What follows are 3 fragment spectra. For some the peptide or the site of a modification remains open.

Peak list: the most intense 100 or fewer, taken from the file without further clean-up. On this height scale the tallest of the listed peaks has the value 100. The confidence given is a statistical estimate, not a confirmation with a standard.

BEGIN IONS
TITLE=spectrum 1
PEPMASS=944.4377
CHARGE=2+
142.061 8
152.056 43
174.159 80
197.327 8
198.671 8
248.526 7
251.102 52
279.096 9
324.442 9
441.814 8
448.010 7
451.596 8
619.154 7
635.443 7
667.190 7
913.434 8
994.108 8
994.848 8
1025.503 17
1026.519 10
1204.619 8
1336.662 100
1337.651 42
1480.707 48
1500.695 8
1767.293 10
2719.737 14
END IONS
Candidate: DYQGSPDVFYYTLYR at M+1 - 75%; something unlisted - 25%
Labelled peaks: 251.102 (a2), 279.096 (b2), 1025.503 (y7), 1336.662 (y10), 1480.707 (y12)

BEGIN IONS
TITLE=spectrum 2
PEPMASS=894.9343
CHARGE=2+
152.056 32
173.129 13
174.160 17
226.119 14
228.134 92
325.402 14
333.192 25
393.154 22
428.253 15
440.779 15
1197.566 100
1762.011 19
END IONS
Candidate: LNVTYPQFYVDDWK at M+1 - 85%; something unlisted - 15%
Labelled peaks: 226.119 (int(PQ)), 228.134 (b2), 333.192 (y2), 428.253 (b4), 1197.566 (y9)

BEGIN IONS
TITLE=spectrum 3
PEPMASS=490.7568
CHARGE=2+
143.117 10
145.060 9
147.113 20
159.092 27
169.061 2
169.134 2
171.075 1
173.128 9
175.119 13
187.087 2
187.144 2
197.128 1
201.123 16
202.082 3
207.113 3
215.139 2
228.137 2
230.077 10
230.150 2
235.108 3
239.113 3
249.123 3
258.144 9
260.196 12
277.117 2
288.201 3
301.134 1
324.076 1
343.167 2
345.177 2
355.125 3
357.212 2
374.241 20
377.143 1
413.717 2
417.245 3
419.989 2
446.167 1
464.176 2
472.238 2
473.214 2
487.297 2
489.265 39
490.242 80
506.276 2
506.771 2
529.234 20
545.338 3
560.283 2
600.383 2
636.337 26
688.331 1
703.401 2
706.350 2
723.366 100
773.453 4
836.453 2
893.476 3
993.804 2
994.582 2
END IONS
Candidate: SGISFN[+0.9840]NLK - 95%; SGISFNN[+0.9840]LK - 5%
The site of the modification is ambiguous.
Labelled peaks, taking the likeliest candidate: 145.060 (b2), 147.113 (y1), 173.128 (int(IS-CO)), 201.123 (int(IS)), 202.082 (int(N[+0.9840]N-CO)), 207.113 (int(SF-CO)), 228.137 (int(NL)), 230.077 (int(N[+0.9840]N)), 230.150 (a3), 235.108 (int(SF)), 258.144 (b3), 260.196 (y2), 345.177 (b4), 357.212 (y3-NH3), 374.241 (y3), 377.143 (int(FN[+0.9840]N)), 464.176 (int(SFN[+0.9840]N)), 472.238 (y4-NH3), 636.337 (y5), 706.350 (y6-NH3), 723.366 (y6), 836.453 (y7), 893.476 (y8)

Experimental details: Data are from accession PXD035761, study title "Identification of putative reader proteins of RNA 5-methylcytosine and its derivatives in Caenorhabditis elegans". The biological material was derived from Caenorhabditis elegans. Whole-worm lysate pulldown with biotinylated modified RNA baits; TCEP reduction, iodoacetamide alkylation, Lys-C/trypsin digestion, C18 desalting; nano RP-LC (50 cm EASY-Spray C18, 4 h gradient) on Q Exactive, DDA top-15 HCD; MaxQuant, iBAQ. For digestion, trypsin was used. What were the spectra measured on? Q Exactive. The peak lists were processed by MaxQuant, which moves fragments of known charge to their 1+ m/z.